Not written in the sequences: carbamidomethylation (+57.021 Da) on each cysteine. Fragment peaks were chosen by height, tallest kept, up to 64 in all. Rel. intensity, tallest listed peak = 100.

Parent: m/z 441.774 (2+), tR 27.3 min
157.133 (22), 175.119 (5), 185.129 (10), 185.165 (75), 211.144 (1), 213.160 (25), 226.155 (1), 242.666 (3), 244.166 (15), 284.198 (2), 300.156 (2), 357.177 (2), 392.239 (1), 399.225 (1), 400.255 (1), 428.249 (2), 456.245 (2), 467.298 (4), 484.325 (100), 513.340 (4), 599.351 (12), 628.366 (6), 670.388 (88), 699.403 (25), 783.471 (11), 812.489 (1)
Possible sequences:
1. VIADPLVR, probability 0.50
2. VLADPLVR, probability 0.50
These differ only by I and L, which have the same mass.
Peak identities under the best match: y1 = 175.119; a2 = 185.165; internal-PL = 211.144; b2 = 213.160; y4++ = 242.666; b3 = 284.198; internal-IAD = 300.156; y7++ = 392.239; b4 = 399.225; y4-NH3 = 467.298; y4 = 484.325; y5 = 599.351; y6 = 670.388; y7 = 783.471
Another precursor seems to contribute: ALADLGVPK, charge 2, m/z 442.27; its peaks: b2 = 185.129; y2 = 244.166; y4 = 400.255; y5 = 513.340; y6 = 628.366; y7 = 699.403; y8 = 812.489

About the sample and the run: The biological material was derived from Ferrimicrobium acidiphilum DSM 19497. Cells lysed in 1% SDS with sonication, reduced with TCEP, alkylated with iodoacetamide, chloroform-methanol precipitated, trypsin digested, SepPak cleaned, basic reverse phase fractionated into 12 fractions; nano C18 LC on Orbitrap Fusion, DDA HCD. Conditions of this sample: strain: DSM 19497; material: cells. Cleavage enzyme: trypsin. Instrument used: Orbitrap Fusion. Fragmentation used: HCD.